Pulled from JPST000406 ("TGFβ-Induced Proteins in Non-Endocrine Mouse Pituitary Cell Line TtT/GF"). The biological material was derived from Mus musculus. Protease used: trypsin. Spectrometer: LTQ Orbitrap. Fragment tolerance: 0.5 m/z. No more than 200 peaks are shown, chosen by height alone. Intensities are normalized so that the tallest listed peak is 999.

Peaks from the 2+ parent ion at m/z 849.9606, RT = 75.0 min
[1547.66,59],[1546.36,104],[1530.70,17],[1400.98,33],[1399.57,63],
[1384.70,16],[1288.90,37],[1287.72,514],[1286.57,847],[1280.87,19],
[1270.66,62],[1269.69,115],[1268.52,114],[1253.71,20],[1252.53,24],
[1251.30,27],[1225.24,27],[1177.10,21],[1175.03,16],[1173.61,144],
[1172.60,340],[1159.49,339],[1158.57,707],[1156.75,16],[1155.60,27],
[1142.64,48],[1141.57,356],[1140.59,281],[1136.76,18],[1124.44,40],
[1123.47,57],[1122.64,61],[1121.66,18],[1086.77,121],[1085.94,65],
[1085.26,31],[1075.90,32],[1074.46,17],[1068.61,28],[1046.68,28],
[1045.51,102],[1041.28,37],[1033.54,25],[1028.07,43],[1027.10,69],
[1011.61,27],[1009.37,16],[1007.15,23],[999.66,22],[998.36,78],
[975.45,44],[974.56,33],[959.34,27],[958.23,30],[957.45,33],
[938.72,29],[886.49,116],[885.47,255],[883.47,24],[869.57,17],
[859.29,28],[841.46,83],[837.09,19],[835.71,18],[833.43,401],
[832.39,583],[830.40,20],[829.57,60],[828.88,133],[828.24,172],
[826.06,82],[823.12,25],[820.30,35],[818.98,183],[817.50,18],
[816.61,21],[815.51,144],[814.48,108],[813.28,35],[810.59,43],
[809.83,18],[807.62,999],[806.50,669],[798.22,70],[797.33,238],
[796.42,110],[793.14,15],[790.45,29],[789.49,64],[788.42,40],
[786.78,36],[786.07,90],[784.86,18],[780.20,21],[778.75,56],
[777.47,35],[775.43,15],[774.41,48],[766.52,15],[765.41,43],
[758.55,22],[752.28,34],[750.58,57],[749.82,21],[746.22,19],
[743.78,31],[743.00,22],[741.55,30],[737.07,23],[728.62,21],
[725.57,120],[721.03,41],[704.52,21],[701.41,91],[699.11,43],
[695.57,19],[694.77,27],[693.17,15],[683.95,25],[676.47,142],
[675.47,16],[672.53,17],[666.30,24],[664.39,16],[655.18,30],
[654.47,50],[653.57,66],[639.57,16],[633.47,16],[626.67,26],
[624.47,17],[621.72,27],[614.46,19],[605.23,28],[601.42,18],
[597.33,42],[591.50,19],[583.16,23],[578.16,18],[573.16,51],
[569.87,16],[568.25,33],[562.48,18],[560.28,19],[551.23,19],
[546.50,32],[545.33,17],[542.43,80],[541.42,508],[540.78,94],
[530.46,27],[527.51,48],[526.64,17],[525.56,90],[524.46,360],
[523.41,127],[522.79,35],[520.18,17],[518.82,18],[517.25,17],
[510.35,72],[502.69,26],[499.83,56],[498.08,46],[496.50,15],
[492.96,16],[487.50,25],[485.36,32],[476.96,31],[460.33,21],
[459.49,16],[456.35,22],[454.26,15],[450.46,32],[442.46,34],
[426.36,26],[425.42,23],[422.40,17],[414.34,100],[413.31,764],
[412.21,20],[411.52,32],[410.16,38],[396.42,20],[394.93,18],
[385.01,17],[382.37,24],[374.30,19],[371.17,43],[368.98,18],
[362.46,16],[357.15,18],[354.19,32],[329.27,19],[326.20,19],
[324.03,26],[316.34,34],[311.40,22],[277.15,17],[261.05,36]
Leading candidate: TVVNISSLC[Carbamidomethyl]ALQPYK[Label:13C(6)] - 99%
Formula: C69[13C]6H125N19O23S | Intensity explained: 44% | Cleavages seen: 8 of 14 | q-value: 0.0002 | Protein match: Sepiapterin reductase (Spr, Q64105) | Protein positions: 152-166
Marked peaks: y2 at 316.34, y3 at 413.31, b5-NH3 at 510.35, y4-H2O at 523.41, y4 at 541.42, y4 iso1 at 542.43, b6-NH3 at 597.33, b7 at 701.41, y6 at 725.57, b8-H2O at 796.42, b8-NH3 at 797.33, b8-NH3 iso1 at 798.22, b8 at 814.48, y7 at 885.47, y7 iso1 at 886.49, b9-NH3 at 957.45, b9 at 974.56, b10 at 1045.51, b10 iso1 at 1046.68, y9-NH3 at 1068.61, b11-H2O at 1140.59, b11-NH3 at 1141.57, b11-NH3 iso1 at 1142.64, y10-NH3 at 1155.60, y10-NH3 iso1 at 1156.75, b11 at 1158.57, b11 iso1 at 1159.49, y10 at 1172.60, y10 iso1 at 1173.61, b12-H2O or y11-NH3 at 1268.52, b12-NH3 at 1269.69, b12-NH3 iso1 at 1270.66, b12 at 1286.57, b12 iso1 at 1287.72